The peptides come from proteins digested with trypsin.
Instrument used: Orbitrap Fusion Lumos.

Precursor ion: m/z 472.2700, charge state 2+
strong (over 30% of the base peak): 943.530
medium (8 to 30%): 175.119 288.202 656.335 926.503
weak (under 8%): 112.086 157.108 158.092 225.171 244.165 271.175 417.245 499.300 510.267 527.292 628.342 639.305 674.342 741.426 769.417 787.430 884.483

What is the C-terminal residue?
Residue: arginine (R).

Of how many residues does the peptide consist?
The peptide has 7 residues.

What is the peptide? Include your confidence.
RLQEEIR
Confidence: 0.85
Also possible: RLQEELR (confidence 0.10)
The I/L forms fit the peaks equally well.

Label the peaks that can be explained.
112.086: imm R-NH3
157.108: y1-H2O
158.092: y1-NH3
175.119: y1
271.175: y2-NH3
288.202: y2
417.245: y3
499.300: a4
510.267: b4-NH3
527.292: b4
628.342: a5
639.305: b5-NH3
656.335: b5
674.342: y5
741.426: a6
769.417: b6
787.430: y6
943.530: prec

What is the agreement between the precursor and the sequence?
From the calculated m/z, 472.2696, an error of +0.8 ppm follows.

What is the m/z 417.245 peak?
The ion observed at m/z 417.245 is y3. It represents the last 3 residues (EIR), charge 1+.

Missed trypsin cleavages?
1 (after R1).